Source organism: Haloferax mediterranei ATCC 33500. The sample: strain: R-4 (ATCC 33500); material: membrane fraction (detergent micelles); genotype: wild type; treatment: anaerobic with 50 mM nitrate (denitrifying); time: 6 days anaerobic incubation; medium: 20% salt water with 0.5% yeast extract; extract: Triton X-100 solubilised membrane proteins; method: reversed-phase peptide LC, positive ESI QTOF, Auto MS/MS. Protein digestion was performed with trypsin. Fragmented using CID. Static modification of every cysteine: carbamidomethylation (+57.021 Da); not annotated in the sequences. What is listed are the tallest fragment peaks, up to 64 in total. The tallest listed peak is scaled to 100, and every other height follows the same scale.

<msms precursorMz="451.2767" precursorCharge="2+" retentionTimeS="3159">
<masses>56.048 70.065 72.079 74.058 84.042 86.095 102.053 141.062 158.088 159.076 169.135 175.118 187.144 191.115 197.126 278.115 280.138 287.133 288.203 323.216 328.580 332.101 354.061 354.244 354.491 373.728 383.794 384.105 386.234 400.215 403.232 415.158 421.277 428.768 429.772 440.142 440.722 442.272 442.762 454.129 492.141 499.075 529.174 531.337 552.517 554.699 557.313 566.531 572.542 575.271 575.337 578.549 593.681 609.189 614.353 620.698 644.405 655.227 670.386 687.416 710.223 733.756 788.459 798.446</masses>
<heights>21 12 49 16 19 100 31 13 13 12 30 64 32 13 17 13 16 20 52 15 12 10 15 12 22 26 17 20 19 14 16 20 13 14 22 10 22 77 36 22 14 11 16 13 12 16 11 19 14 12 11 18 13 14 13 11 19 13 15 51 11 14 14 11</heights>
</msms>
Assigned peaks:
| m/z | ion |
|---|---|
| 86.095 | imm L/I |
| 175.118 | y1 |
| 187.144 | a2 |
| 197.126 | b2-18 |
| 288.203 | y2 |
| 403.232 | y3 |
| 442.272 | precursor-18^2 |
| 442.762 | precursor-17^2 |
| 557.313 | y4-17 |
| 614.353 | b5 |
| 670.386 | y5-17 |
| 687.416 | y5 |
| 788.459 | y6 |
Leading candidate: LTLK[Carbamyl]DLR
How sure: 90%
PTMs: carbamylation on K4
Formula: C39H72N12O12
Calculated monoisotopic mass: 900.5393 Da
Precursor mass error: -0.5 ppm
Explained intensity: 37%
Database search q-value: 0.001
Observed mass: 900.539 Da
Order not fixed by the main ion series: L3-K4